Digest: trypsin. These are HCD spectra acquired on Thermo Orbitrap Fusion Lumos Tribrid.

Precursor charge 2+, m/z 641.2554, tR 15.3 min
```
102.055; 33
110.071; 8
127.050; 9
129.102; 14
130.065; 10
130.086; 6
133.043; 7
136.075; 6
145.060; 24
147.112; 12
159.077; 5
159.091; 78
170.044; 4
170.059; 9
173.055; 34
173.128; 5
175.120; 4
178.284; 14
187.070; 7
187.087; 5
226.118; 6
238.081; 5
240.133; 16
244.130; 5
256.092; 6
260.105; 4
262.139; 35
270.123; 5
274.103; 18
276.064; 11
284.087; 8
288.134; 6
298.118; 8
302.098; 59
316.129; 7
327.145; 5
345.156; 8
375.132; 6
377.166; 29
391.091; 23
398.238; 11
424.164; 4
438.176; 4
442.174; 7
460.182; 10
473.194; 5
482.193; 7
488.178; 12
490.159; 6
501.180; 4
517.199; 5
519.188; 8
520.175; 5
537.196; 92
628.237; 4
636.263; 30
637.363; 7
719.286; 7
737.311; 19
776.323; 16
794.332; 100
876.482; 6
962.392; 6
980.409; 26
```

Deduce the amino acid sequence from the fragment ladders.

The precursor, m/z 641.2554 with charge state 2+, has neutral mass 1280.496 Da.

y ladder (C-terminus first), start = water + proton (19.018):
y1 147.112: +128.094 = K
y2 262.139: +115.027 = D
y3 377.166: +115.027 = D
y4 537.196: +160.030 = C(+57.02)
y5 636.263: +99.067 = V
y6 737.311: +101.048 = T
y7 794.332: +57.021 = G
y8 980.409: +186.077 = W
Gap between the last y ion and the whole peptide (MH+): 301.09 = a gap that may be D + W (this step gives no order)

b-ion ladder, read starting at the N-terminus, from a single proton (1.007):
b2 173.055: +172.048 = a gap that may be D + G (this step gives no order)
b3 302.098: +129.043 = E
b4 488.178: +186.080 = W

So far the sequence reads [gap 172.048]EWGTVC[Carbamidomethyl]DDK, with masses in place of the unread parts.

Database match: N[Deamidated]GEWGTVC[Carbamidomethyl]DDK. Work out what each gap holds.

The gap of 172.048 is N[Deamidated]G, calculated 172.048.
The whole peptide comes to 1280.498 Da, against 1280.496 measured.

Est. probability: 99%
Fragment matches: 102.06 immonium E; 129.10 y1-H2O; 130.09 y1-NH3; 133.04 immonium C(cam); 145.06 a2; 147.11 y1; 159.08 int(GT); 159.09 immonium W; 173.06 b2; 187.07 int(GE); 244.13 y2-H2O; 260.11 int(VC[Carbamidomethyl]); 262.14 y2; 274.10 a3; 276.06 int(C[Carbamidomethyl]D); 284.09 b3-H2O; 288.13 int(EW-CO); 298.12 int(EW-H2O); 302.10 b3; 316.13 int(EW); 327.15 int(WGT-H2O); 345.16 int(WGT); 375.13 int(VC[Carbamidomethyl]D); 377.17 y3; 391.09 int(C[Carbamidomethyl]DD); 460.18 a4; 482.19 y8-NH3²⁺; 488.18 b4; 490.16 int(VC[Carbamidomethyl]DD); 519.19 y4-H2O; 520.18 y4-NH3; 537.20 y4; 628.24 b6-H2O; 636.26 y5; 737.31 y6; 776.32 y7-H2O; 794.33 y7; 962.39 y8-H2O; 980.41 y8